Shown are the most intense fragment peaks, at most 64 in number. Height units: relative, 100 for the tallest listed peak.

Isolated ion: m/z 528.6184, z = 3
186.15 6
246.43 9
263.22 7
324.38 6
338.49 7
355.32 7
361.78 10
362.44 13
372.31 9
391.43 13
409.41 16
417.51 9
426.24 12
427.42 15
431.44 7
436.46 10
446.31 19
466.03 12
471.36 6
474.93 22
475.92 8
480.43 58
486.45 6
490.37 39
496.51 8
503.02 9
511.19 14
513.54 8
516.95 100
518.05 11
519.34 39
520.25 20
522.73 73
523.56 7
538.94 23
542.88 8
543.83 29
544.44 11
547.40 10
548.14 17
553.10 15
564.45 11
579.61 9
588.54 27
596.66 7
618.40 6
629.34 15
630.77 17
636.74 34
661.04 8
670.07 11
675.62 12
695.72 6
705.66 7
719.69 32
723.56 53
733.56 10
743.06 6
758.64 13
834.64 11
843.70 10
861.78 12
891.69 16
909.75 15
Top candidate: KVYVGQGESGVAYVK
Probability correct: 99%
Modifications: none
Theoretical neutral mass: 1582.8355 Da
Share of listed intensity explained: 48%
Bond coverage: 8 of 14
Neutral mass: 1582.833 Da
Residues whose order the peaks leave open: K1-V4, G7-E8, G10-V11, Y13-V14
Marked peaks:
m/z 409.41: y3
m/z 480.43: y4
m/z 723.56: y7
m/z 362.44: y7++
m/z 909.75: y9
m/z 519.34: y10++
m/z 548.14: y11++
m/z 490.37: b4
m/z 547.40: b5
m/z 675.62: b6
m/z 338.49: b6++
m/z 431.44: b8++
m/z 474.93: b9++
m/z 553.10: b11++
m/z 719.69: b14++
m/z 618.40: y6-H2O
m/z 466.03: b9-H2O++
m/z 661.04: b13-H2O++
m/z 391.43: b3 or y3-H2O
m/z 579.61: y5 or b12-H2O++
m/z 588.54: b12++ or y12-H2O++
m/z 670.07: b13++ or y13-H2O++
m/z 522.73: prec-H2O+++

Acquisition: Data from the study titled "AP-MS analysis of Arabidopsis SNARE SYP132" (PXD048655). Sample source (organism): Arabidopsis thaliana. The sample: material: plasma membrane fraction, GFP-trap co-immunoprecipitate. Peptides were produced with trypsin as the protease. The instrument was LTQ Orbitrap Elite, and the fragmentation method was CID. Expect fragment mass errors of up to 0.5 m/z.